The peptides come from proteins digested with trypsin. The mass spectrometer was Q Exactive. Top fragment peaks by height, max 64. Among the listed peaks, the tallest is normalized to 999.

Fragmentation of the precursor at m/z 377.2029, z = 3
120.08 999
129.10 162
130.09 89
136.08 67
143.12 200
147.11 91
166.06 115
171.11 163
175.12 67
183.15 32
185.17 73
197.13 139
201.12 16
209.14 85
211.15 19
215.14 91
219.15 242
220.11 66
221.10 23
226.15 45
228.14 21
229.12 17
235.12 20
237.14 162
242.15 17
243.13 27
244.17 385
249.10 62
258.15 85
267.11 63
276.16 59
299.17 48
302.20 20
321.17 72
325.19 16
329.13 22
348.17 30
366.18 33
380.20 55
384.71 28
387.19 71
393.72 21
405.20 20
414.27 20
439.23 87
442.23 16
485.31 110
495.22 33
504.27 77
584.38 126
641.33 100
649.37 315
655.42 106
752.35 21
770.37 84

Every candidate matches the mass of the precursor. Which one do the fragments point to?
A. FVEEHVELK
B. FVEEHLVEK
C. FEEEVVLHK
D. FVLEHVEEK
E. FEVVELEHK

D, sequence FVLEHVEEK. Count of matched b and y ions: 2 for A, 3 for B, 1 for C, 8 for D and 1 for E.

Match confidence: 99%
Interpreted peaks:
* 120.08 = immonium F
* 219.15 = a2
* 129.10 = y1-18
* 641.33 = y5
* 147.11 = y1
* 130.09 = y1-17
* 258.15 = y2-18
* 770.37 = y6
* 504.27 = y4
* 321.17 = y5^2+
* 387.19 = y3-18
* 276.16 = y2
* 380.20 = internal LEH
* 366.18 = internal EHV
* 495.22 = internal EHVE
* 348.17 = internal EHV-18
* 752.35 = y6-18
* 405.20 = y3
* 442.23 = y7^2+